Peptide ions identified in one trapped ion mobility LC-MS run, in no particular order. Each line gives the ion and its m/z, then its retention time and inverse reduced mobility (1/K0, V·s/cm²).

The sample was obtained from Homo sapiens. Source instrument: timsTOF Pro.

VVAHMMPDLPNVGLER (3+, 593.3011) RT 65.3 min; 1/K0 = 0.835
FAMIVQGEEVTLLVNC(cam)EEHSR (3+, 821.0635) RT 79.5 min; 1/K0 = 1.058
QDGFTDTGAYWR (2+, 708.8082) RT 53.4 min; 1/K0 = 0.992
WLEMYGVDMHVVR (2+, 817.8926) RT 70.4 min; 1/K0 = 1.118
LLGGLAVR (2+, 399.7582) RT 46.2 min; 1/K0 = 0.772
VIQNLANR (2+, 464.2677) RT 24.2 min; 1/K0 = 0.816
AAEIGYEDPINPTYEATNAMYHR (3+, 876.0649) RT 64.3 min; 1/K0 = 1.087
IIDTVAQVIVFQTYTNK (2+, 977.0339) RT 84.8 min; 1/K0 = 1.249
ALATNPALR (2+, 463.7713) RT 30.6 min; 1/K0 = 0.821
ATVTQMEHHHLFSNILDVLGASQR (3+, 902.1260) RT 73.2 min; 1/K0 = 1.031
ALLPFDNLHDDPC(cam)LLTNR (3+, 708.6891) RT 77.7 min; 1/K0 = 0.897
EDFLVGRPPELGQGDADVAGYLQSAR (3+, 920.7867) RT 78.6 min; 1/K0 = 1.036
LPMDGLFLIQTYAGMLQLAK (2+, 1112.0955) RT 111.9 min; 1/K0 = 1.265
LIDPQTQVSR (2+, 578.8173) RT 34.7 min; 1/K0 = 0.895
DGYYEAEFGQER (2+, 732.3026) RT 46.5 min; 1/K0 = 0.982
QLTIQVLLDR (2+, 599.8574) RT 74.6 min; 1/K0 = 0.928
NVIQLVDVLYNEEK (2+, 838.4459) RT 90.6 min; 1/K0 = 1.082
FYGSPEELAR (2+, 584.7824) RT 44.5 min; 1/K0 = 0.910
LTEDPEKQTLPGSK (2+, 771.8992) RT 30.9 min; 1/K0 = 1.019
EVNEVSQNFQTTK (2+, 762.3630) RT 33.7 min; 1/K0 = 0.989
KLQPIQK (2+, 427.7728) RT 7.7 min; 1/K0 = 0.769
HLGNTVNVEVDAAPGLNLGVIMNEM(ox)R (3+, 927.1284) RT 80.8 min; 1/K0 = 1.030
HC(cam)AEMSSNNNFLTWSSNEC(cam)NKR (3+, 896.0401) RT 44.3 min; 1/K0 = 1.031
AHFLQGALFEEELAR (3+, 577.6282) RT 68.1 min; 1/K0 = 0.838
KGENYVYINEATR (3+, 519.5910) RT 34.8 min; 1/K0 = 0.844
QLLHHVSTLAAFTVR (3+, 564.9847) RT 51.5 min; 1/K0 = 0.873
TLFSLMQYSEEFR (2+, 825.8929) RT 87.8 min; 1/K0 = 1.074
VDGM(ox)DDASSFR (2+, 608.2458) RT 27.2 min; 1/K0 = 0.885
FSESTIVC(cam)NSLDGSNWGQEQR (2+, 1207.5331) RT 65.8 min; 1/K0 = 1.244
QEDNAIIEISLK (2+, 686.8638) RT 64.2 min; 1/K0 = 0.976
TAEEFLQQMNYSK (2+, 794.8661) RT 56.6 min; 1/K0 = 1.011
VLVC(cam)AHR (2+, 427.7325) RT 13.7 min; 1/K0 = 0.800
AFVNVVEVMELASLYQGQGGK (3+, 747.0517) RT 103.8 min; 1/K0 = 0.993
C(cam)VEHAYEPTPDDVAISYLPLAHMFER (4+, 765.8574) RT 92.0 min; 1/K0 = 1.003
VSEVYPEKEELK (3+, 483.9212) RT 32.0 min; 1/K0 = 0.811
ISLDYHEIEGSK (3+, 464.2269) RT 47.4 min; 1/K0 = 0.782
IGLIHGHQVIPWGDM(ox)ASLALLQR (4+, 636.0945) RT 77.9 min; 1/K0 = 0.922
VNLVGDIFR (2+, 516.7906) RT 70.2 min; 1/K0 = 0.856